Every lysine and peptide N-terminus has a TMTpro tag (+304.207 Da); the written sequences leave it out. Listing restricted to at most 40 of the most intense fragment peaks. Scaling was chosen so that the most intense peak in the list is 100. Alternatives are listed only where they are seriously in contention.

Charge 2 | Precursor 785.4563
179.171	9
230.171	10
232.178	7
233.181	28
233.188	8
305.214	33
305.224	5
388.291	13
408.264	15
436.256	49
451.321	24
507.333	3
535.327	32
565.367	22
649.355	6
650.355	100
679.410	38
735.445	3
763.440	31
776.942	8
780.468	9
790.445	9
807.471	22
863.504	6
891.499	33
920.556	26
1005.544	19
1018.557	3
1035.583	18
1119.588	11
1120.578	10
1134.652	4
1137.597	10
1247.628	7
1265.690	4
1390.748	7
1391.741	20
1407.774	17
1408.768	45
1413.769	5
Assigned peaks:
* 451.321 = y(1) +K
* 565.367 = y(2) +N
* 679.410 = y(3) +N
* 807.471 = y(4) +Q
* 920.556 = y(5) +L
* 1035.583 = y(6) +D
* 1134.652 = y(7) +V
* 436.256 = b(1) +M
* 535.327 = b(2) +V
* 650.355 = b(3) +D
* 763.440 = b(4) +L
* 891.499 = b(5) +Q
* 1005.544 = b(6) +N
* 1119.588 = b(7) +N
* 790.445 = y(4)-NH3
* 1018.557 = y(6)-NH3
* 408.264 = a(1)
* 507.333 = a(2)
* 735.445 = a(4)
* 863.504 = a(5)
* 776.942 = prec-NH3 2+
* 305.214 = intact tag
Best candidate: MVDLQNNK
Confidence: almost certain
Mods: only the fixed ones
Elemental formula: C55[13C]14H118N14[15N]4O20S
Precursor error: +8.8 ppm
Backbone bonds with an ion: 7 of 7
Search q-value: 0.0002
Source protein: Asporin (Aspn, Q99MQ4)
Protein positions: 99-106
Neutral mass: 1568.898 Da

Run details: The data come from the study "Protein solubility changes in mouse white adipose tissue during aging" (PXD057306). In terms of species, the sample is from Mus musculus. Experimental condition: run type: fraction series; material: white adipose tissue; fraction: basic pH reverse phase fraction 34. Digestion was done with trypsin. Spectra from Q Exactive HF, fragmentation method HCD.